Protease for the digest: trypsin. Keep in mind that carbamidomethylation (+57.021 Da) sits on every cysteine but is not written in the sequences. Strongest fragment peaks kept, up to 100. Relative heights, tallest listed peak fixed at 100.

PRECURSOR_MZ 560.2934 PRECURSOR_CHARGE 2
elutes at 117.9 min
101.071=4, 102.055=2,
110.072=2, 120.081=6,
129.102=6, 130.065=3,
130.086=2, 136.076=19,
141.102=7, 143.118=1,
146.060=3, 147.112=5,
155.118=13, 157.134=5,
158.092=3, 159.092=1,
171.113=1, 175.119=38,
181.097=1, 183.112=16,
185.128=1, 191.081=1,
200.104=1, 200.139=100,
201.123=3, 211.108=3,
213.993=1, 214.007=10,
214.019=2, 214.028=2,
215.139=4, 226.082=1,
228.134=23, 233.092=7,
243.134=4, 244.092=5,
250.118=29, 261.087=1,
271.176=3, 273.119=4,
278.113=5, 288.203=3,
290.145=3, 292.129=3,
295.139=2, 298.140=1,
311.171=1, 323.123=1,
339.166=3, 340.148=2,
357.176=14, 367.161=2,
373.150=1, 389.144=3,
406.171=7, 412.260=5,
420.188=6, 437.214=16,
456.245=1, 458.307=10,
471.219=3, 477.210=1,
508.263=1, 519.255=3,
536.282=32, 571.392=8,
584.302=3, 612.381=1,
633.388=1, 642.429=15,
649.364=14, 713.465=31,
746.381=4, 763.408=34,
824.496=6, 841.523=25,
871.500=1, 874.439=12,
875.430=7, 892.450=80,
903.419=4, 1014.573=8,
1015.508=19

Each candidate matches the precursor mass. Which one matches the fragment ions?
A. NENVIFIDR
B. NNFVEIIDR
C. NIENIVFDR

Candidate C: NIENIVFDR. Ion types: b and y; matched: 3 for A, 2 for B and 11 for C.

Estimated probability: 0.99
Peaks accounted for:
E immonium	102.055
F immonium	120.081
y1-NH3	158.092
y1	175.119
a2	200.139
b2-NH3	211.108
int. IE-CO	215.139
int. EN-H2O	226.082
b2	228.134
int. IE	243.134
int. EN	244.092
y2-NH3	273.119
y2	290.145
b3-H2O	339.166
b3-NH3	340.148
b3	357.176
y3-NH3	420.188
y3	437.214
int. ENIV	456.245
b4	471.219
y4-NH3	519.255
y4	536.282
b5	584.302
y5	649.364
y6-NH3	746.381
y6	763.408
y7-H2O	874.439
y7-NH3	875.430
y7	892.450
Probably mixed in: NYQAALGILR (2+, m/z 559.82): b2 278.113, y2 288.203, b3 406.171, y4 458.307, b4 477.210, y5 571.392, y6 642.429, y7 713.465, y8 841.523